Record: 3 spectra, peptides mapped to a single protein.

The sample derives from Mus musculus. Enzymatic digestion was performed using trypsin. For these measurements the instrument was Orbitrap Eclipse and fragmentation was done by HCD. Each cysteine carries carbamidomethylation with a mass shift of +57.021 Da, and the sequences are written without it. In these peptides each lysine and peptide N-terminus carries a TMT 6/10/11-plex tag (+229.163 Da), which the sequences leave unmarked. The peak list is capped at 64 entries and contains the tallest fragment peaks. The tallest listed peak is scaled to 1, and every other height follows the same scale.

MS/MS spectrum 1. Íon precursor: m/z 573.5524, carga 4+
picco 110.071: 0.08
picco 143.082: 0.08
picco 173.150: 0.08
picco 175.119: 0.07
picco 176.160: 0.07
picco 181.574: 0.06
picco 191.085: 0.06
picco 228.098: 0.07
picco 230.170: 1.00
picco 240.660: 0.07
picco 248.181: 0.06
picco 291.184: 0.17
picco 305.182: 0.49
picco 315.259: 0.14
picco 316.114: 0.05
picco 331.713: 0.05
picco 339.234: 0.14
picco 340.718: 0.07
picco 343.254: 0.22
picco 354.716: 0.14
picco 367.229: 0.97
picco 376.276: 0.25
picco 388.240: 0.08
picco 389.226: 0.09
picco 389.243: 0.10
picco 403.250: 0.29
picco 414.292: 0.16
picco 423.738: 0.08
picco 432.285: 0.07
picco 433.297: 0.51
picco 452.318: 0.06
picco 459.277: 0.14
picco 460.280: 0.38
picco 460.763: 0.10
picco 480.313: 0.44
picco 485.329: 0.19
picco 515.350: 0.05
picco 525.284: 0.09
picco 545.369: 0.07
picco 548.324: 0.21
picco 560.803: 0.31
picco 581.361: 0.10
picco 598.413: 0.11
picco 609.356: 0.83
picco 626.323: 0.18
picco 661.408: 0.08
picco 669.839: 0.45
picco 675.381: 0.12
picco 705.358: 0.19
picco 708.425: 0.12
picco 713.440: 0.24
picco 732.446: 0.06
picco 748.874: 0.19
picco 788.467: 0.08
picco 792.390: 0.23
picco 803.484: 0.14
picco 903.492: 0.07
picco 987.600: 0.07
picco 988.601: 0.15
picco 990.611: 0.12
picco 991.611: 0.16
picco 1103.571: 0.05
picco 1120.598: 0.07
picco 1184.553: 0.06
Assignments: 376.276 (y1 +K), 403.250 (y4(2+) +LCR), 460.763 (y5(2+) +D), 525.284 (y6(2+) +E), 1120.598 (y7 +A), 560.803 (y7(2+)), 626.323 (y8(2+) +M), 669.839 (y9(2+) +S), 705.358 (y10(2+) +A), 748.874 (y11(2+) +S), 792.390 (y12(2+) +S), 367.229 (b1 +H), 480.313 (b2 +L), 240.660 (b2(2+)), 609.356 (b3 +E), 305.182 (b3(2+)), 708.425 (b4 +V), 354.716 (b4(2+)), 515.350 (y2-17), 675.381 (y3-17), 788.467 (y4-17), 903.492 (y5-17), 1103.571 (y7-17), 389.226 (b5-18(2+)), 339.234 (a1), 452.318 (a2), 581.361 (a3), 316.114 (internal AED), 110.071 (imm(H)), 230.170 (whole tag)
What it could be: {"HLEVSSASMAEDLCRK": "very strong"}

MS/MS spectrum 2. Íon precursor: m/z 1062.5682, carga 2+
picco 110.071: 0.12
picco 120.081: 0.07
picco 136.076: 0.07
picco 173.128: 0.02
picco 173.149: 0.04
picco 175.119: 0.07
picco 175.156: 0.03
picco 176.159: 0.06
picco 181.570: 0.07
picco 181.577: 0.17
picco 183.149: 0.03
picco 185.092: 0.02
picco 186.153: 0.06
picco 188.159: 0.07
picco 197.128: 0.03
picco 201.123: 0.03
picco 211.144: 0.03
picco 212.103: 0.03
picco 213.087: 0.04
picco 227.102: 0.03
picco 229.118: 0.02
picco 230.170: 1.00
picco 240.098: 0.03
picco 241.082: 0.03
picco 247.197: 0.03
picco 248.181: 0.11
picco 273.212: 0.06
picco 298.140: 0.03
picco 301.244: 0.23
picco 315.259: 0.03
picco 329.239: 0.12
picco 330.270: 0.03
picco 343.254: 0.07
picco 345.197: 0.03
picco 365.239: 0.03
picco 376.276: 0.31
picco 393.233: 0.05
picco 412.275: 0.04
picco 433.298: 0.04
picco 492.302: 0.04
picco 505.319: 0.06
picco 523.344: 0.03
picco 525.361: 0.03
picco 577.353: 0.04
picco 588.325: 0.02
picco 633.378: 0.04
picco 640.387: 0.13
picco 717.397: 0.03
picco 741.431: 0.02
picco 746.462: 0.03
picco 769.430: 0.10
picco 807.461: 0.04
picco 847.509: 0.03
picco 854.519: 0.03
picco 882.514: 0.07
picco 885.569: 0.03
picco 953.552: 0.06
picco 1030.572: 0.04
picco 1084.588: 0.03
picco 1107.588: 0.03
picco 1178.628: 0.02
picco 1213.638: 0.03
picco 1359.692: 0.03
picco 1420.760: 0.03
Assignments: 376.276 (y1 +K), 505.319 (y2 +E), 633.378 (y3 +Q), 746.462 (y4 +L), 847.509 (y5 +T), 1107.588 (y7 +ME), 1178.628 (y8 +A), 1420.760 (y10 +EL), 329.239 (b1 +V), 412.275 (b2-64), 525.361 (b3-64), 640.387 (b4-64), 769.430 (b5-64), 882.514 (b6-64), 953.552 (b7-64), 1084.588 (b8-64), 1213.638 (b9-64), 301.244 (a1), 1030.572 (prec-64(2+)), 230.170 (whole tag)
What it could be: {"VM(+15.99)LDELAMETLQEK": "very strong"}

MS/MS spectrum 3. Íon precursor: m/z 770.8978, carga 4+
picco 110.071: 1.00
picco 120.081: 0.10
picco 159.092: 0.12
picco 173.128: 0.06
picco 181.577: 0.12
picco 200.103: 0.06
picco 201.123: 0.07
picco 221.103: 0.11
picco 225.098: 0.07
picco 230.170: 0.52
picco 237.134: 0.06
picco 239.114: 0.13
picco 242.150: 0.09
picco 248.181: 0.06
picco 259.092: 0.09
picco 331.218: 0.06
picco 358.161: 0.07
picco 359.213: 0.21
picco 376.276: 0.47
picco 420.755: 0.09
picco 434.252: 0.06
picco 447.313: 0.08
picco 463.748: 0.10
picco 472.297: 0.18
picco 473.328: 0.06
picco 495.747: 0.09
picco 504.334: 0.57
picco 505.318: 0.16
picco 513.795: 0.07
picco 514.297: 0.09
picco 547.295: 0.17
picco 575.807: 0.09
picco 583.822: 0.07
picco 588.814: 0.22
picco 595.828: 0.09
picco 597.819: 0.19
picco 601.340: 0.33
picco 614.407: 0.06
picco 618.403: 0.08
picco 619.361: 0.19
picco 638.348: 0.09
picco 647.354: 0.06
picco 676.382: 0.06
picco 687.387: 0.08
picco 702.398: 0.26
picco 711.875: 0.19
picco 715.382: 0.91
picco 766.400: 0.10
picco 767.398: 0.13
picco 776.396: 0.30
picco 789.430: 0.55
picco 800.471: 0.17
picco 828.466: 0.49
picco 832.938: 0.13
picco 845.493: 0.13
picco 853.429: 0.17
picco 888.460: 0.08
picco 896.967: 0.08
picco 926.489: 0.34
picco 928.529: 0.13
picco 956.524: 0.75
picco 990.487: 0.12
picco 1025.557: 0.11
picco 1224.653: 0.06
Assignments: 376.276 (y1 +K), 447.313 (y2 +A), 504.334 (y3 +G), 619.361 (y4 +D), 766.400 (y5 +M(+15.99)), 853.429 (y6 +S), 990.487 (y7 +H), 495.747 (y7(2+)), 359.213 (b1 +E), 472.297 (b2 +L), 601.340 (b3 +E), 715.382 (b4 +N), 828.466 (b5 +L), 956.524 (b6 +Q), 547.295 (b7(2+) +H), 597.819 (b8(2+) +T), 647.354 (b9(2+) +V), 711.875 (b10(2+) +E), 776.396 (b11(2+) +E), 832.938 (b12(2+) +L), 896.967 (b13(2+) +Q), 702.398 (y5-64), 789.430 (y6-64), 926.489 (y7-64), 463.748 (y7-64(2+)), 1025.557 (y8-64), 1224.653 (y10-64), 588.814 (b8-18(2+)), 638.348 (b9-18(2+)), 767.398 (b11-18(2+)), 888.460 (b13-17(2+)), 331.218 (a1), 687.387 (a4), 800.471 (a5), 928.529 (a6), 173.128 (internal TV-28), 200.103 (internal QA), 201.123 (internal TV), 221.103 (internal HT-18), 225.098 (internal HS), 237.134 (internal VH), 239.114 (internal HT), 242.150 (internal LQ), 259.092 (internal EE), 358.161 (internal VEE), 110.071 (imm(H)), 230.170 (whole tag)
What it could be: {"ELENLQHTVEELQAQVHSM(+15.99)DGAK": "very strong"}

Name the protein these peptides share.
GRIP1-associated protein 1 (Gripap1, Q8VD04).

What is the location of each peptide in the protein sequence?
VMLDELAMETLQEK (396-409), ELENLQHTVEELQAQVHSMDGAK (465-487), HLEVSSASMAEDLCRK (696-711).

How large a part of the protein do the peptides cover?
53 of 806 amino acid residues (7%).